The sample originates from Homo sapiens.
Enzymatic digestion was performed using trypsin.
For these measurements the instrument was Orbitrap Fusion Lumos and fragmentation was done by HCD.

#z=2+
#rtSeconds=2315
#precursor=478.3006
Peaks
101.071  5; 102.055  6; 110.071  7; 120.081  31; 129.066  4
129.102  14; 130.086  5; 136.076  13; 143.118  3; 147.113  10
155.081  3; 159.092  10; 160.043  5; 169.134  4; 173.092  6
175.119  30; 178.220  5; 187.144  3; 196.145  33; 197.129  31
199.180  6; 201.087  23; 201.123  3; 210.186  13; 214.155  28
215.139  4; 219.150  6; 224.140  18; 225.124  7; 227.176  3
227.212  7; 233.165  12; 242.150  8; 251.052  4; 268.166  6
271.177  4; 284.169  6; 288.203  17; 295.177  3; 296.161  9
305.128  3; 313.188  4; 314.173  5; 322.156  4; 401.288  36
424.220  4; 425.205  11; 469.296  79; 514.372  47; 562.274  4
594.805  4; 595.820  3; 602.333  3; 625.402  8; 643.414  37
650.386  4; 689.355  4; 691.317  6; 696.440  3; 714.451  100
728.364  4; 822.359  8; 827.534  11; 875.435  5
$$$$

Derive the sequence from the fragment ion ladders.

Precursor (2+) at m/z 478.3006: neutral mass 954.587 Da.

y series, read from the C-terminus, starting from water plus a proton (19.018):
y1 175.119: +156.101 = R
y2 288.203: +113.084 = L/I
y3 401.288: +113.085 = L/I
y4 514.372: +113.084 = L/I
y5 643.414: +129.042 = E
y6 714.451: +71.037 = A
y7 827.534: +113.083 = L/I
Mass difference, last y ion to MH+: 128.06 = Q

b series read N-terminus first; origin at a proton (1.007):
b2 242.150: +241.143 = possibly L/I + Q
b3 313.188: +71.038 = A

The matching sequence is QLAEILLR, which has a calculated mass of 954.586 Da. Note that the steps do not separate L from I.

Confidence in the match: 0.99
Fragment assignments:
m/z 101.071: a1
m/z 102.055: immonium E
m/z 173.092: int. AE-CO
m/z 175.119: y1
m/z 199.180: int. IL-CO
m/z 201.087: int. AE
m/z 214.155: a2
m/z 224.140: b2-H2O
m/z 225.124: b2-NH3
m/z 227.176: int. IL
m/z 242.150: b2
m/z 271.177: y2-NH3
m/z 288.203: y2
m/z 295.177: b3-H2O
m/z 296.161: b3-NH3
m/z 313.188: b3
m/z 314.173: int. LAE
m/z 401.288: y3
m/z 424.220: b4-H2O
m/z 425.205: b4-NH3
m/z 469.296: p-H2O 2+
m/z 514.372: y4
m/z 625.402: y5-H2O
m/z 643.414: y5
m/z 650.386: b6-H2O
m/z 696.440: y6-H2O
m/z 714.451: y6
m/z 827.534: y7